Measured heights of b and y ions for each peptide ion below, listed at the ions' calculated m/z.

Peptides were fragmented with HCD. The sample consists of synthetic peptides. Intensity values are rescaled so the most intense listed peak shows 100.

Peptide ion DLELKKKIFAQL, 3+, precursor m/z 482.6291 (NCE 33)
[132.102, 100] "y(1)"
[229.118, 72] "b(2)"
[260.160, 3] "y(2)"
[358.161, 47] "b(3)"
[428.269, 3] "b(7)^2"
[484.811, 6] "b(8)^2"
[488.321, 12] "y(8)^2"
[544.863, 12] "y(9)^2"
[558.345, 12] "b(9)^2"
[593.863, 53] "b(10)^2"
[609.384, 12] "y(10)^2"
[657.893, 44] "b(11)^2"

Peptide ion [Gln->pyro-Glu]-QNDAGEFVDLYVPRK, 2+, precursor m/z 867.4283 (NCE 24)
[147.113, 2] "y(1)"
[226.082, 1] "b(2)"
[303.214, 3] "y(2)"
[341.109, 18] "b(3)"
[400.267, 100] "y(3)"
[412.146, 37] "b(4)"
[469.168, 30] "b(5)"
[495.293, 2] "y(8)^2"
[499.335, 42] "y(4)"
[568.827, 9] "y(9)^2"
[598.210, 64] "b(6)"
[633.348, 6] "y(10)^2"
[661.859, 15] "y(11)^2"
[662.398, 33] "y(5)"
[697.377, 28] "y(12)^2"
[745.279, 38] "b(7)"
[754.891, 4] "y(13)^2"
[775.482, 32] "y(6)"
[844.347, 27] "b(8)"
[890.509, 59] "y(7)"
[959.374, 18] "b(9)"
[989.578, 32] "y(8)"
[1072.458, 19] "b(10)"
[1136.646, 37] "y(9)"
[1235.521, 12] "b(11)"
[1265.689, 5] "y(10)"
[1322.710, 10] "y(11)"
[1334.590, 3] "b(12)"

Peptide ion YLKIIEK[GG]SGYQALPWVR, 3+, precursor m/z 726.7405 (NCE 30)
[175.119, 10] "y(1)"
[274.187, 3] "y(2)"
[277.155, 7] "b(2)"
[279.163, 14] "y(4)^2"
[405.250, 8] "b(3)"
[460.267, 6] "y(3)"
[518.334, 19] "b(4)"
[557.319, 100] "y(4)"
[631.418, 13] "b(5)"
[655.361, 3] "b(10)^2"
[670.404, 32] "y(5)"
[709.881, 5] "y(11)^2"
[719.390, 5] "b(11)^2"
[741.441, 58] "y(6)"
[754.909, 5] "b(12)^2"
[760.460, 10] "b(6)"
[774.402, 5] "y(12)^2"
[830.944, 7] "y(13)^2"
[869.499, 31] "y(7)"
[887.486, 5] "y(14)^2"
[951.533, 17] "y(15)^2"
[1002.598, 5] "b(7)"
[1032.562, 10] "y(8)"
[1089.584, 19] "y(9)"
[1176.616, 14] "y(10)"

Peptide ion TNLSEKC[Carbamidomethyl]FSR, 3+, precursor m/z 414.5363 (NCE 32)
[175.119, 23] "y(1)"
[216.098, 39] "b(2)"
[262.151, 22] "y(2)"
[285.129, 3] "y(4)^2"
[329.182, 2] "b(3)"
[349.176, 30] "y(5)^2"
[409.219, 39] "y(3)"
[413.697, 12] "y(6)^2"
[457.213, 66] "y(7)^2"
[513.755, 32] "y(8)^2"
[569.250, 100] "y(4)"
[570.777, 12] "y(9)^2"
[697.345, 47] "y(5)"
[826.388, 21] "y(6)"
[913.420, 34] "y(7)"